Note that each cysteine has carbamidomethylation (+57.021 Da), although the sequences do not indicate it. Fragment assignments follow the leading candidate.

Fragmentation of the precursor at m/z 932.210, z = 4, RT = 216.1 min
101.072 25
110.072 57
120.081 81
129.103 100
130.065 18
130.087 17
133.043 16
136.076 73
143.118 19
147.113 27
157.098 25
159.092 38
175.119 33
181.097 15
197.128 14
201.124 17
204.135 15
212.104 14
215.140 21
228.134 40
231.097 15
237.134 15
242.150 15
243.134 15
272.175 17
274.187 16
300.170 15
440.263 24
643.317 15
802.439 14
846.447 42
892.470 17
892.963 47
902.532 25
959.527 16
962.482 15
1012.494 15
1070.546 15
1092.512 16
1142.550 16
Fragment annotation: y1 = 147.113 | y2 = 204.135 | y4 = 440.263 | y8 = 846.447 | y9 = 959.527 | b2 = 157.098 | b3 = 228.134 | b18^2 = 1012.494 | b19^2 = 1092.512 | y1-17 = 130.087 | a2 = 129.103 | IE-28 internal = 215.140 | HV internal = 237.134 | QI internal = 242.150 | IE internal = 243.134 | imm(Q) = 101.072 | imm(H) = 110.072 | imm(F) = 120.081 | imm(C(cam)) = 133.043 | imm(Y) = 136.076
Call: GVAFFPLHIGDHVFIEEDCVVN[Deamidated]AAQIGSYVHVGK
Estimated confidence: 0.45
Other possibilities: GVAFFPLHIGDHVFIEEDCVVNAAQ[Deamidated]IGSYVHVGK 0.25; GVAFFPLHIGDHVFIEEDCVVNAAQIGSYVHVGK with an M+1 precursor 0.15
Protein's organism: Homo sapiens

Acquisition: In terms of species, the sample is from Homo sapiens. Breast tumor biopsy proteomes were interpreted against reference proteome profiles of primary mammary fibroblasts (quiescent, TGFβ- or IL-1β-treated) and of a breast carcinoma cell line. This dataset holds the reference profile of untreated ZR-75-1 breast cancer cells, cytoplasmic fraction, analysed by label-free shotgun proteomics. Cultured ZR-75-1 cells fractionated into cytoplasmic fraction, proteins digested with trypsin, label-free LC-MS/MS on a Q Exactive; duplicate injections per sample. Proteins were proteolysed with trypsin. Fragmentation: HCD.